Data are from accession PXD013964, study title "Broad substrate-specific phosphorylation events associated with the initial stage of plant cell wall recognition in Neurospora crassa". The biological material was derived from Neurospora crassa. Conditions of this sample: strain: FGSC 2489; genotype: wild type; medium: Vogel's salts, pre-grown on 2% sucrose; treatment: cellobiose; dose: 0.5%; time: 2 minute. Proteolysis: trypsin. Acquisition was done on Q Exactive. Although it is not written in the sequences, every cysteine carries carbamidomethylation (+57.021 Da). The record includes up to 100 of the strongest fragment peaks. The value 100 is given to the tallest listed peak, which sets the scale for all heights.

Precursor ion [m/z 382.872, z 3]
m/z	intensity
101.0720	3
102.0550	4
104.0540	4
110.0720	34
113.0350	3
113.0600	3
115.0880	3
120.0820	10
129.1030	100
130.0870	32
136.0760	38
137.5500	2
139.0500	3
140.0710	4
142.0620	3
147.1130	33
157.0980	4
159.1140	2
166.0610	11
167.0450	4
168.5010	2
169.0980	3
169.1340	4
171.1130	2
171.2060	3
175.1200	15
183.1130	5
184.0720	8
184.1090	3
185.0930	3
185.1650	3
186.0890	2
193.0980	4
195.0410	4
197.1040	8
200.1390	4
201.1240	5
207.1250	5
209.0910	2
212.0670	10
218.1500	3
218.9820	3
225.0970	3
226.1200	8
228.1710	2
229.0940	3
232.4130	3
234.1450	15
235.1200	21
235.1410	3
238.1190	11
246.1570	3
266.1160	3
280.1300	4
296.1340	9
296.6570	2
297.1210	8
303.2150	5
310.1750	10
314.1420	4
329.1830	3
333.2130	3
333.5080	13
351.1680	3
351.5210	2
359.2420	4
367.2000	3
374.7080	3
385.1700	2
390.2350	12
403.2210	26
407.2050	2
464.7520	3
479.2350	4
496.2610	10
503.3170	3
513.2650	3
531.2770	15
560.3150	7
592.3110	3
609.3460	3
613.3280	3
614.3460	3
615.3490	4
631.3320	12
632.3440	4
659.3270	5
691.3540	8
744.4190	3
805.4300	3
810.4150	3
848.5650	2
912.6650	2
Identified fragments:
mz,ion
101.0720,immonium Q
129.1030,y1-H2O
130.0870,y1-NH3
136.0760,immonium Y
147.1130,y1
212.0670,b2-NH3
229.0940,b2
296.6570,y5++
310.1750,y2
367.2000,y3
374.7080,y6++
403.2210,y7++
592.3110,y5
805.4300,y7
Ranking:
1) NNLGRPQGYK	99%
Molecular formula: C49H79N17O15
Backbone bonds with an ion: 7 of 9
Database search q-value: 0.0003
Source protein: Peptidyl-prolyl cis-trans isomerase H (cyp-3, Q7SG06)
Location: 54-63
Protein's organism: Neurospora crassa
Neutral mass: 1145.594 Da
Order taken from the database: P6-Q7